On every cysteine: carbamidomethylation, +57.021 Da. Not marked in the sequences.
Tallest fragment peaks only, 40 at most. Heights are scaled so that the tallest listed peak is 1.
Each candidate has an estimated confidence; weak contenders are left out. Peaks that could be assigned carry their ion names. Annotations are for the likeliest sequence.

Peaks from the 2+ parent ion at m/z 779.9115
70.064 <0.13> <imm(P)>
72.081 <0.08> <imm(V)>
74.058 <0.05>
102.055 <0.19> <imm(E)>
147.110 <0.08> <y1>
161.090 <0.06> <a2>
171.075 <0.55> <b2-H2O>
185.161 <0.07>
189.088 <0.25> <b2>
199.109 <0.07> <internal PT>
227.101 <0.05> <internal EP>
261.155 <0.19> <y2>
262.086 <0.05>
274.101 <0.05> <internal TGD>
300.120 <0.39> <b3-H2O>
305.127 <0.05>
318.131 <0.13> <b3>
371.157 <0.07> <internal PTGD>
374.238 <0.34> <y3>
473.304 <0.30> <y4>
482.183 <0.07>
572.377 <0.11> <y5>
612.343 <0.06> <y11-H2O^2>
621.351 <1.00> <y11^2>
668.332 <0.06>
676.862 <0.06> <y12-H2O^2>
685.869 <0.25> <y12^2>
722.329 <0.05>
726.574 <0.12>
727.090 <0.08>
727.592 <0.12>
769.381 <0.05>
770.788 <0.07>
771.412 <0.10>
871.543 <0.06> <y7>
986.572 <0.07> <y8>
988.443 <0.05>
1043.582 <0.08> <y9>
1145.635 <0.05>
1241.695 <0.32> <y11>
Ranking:
1) STEPTGDWLVVLNK: high
Mass error: +2.9 ppm
Cleavages seen: 10 of 13
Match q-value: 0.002
Order taken from the database: S1-T2, P4-T5, W8-L9

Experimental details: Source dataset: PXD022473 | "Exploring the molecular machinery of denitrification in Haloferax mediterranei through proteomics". This sample is of Haloferax mediterranei ATCC 33500 origin. Conditions of this sample: strain: R-4 (ATCC 33500); material: membrane fraction (detergent micelles); genotype: wild type; treatment: anaerobic with 50 mM nitrate (denitrifying); time: 6 days anaerobic incubation; medium: 20% salt water with 0.5% yeast extract; extract: Triton X-100 solubilised membrane proteins; method: reversed-phase peptide LC, positive ESI QTOF, Auto MS/MS. Proteins were cut into peptides with trypsin. Fragmentation mode: CID.